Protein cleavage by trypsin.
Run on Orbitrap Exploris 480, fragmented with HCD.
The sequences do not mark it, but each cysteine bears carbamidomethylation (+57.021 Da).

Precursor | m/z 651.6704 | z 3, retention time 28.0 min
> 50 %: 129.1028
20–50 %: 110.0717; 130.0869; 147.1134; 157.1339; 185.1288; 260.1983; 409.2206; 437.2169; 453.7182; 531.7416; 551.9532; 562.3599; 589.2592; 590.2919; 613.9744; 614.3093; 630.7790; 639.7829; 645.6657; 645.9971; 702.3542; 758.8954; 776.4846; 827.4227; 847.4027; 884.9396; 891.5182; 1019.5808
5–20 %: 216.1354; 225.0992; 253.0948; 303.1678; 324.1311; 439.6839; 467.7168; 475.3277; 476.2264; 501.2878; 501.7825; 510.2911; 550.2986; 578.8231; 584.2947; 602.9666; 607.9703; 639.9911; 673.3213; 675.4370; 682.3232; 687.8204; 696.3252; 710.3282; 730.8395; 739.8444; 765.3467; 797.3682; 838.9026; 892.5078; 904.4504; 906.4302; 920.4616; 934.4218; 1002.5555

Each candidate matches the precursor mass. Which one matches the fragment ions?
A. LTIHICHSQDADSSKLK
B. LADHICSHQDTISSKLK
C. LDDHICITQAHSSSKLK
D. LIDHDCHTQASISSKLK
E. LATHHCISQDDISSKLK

Answer: B

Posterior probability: 0.99
Assignments: 129.10 [y1-H2O], 110.07 [imm. H], 147.11 [y1], 891.52 [y8], 646.00 [prec-NH3+++], 758.90 [y13++], 589.26 [b10++], 590.29 [y15+++], 702.35 [y12++], 260.20 [y2], 639.78 [b11++], 776.48 [y7], 614.31 [y16+++ isotope], 645.67 [prec-H2O+++], 562.36 [y5], 437.22 [b4], 884.94 [y15++], 130.09 [y1-NH3], 157.13 [a2], 551.95 [y14+++], 613.97 [y16+++], 1019.58 [y9], 630.78 [b11-H2O++], 827.42 [y14++], 531.74 [b9++], 847.40 [b15++], 185.13 [b2], 409.22 [a4], 253.09 [internal-DH], 934.42 [b8], 216.14 [internal-SK], 550.30 [b5], 467.72 [b8++], 739.84 [b13++], 501.78 [y9-NH3++], 675.44 [y6], 501.29 [y9-H2O++], 730.84 [b13-H2O++], 920.46 [y16++], 797.37 [b7], 710.33 [b6], 510.29 [y9++], 303.17 [internal-SSK], 578.82 [y10++], 838.90 [b15-NH3++], 1002.56 [y9-NH3], 225.10 [internal-SH], 687.82 [b12-NH3++], 696.33 [b12++], 906.43 [a8], 475.33 [y4], 324.13 [internal-ADH]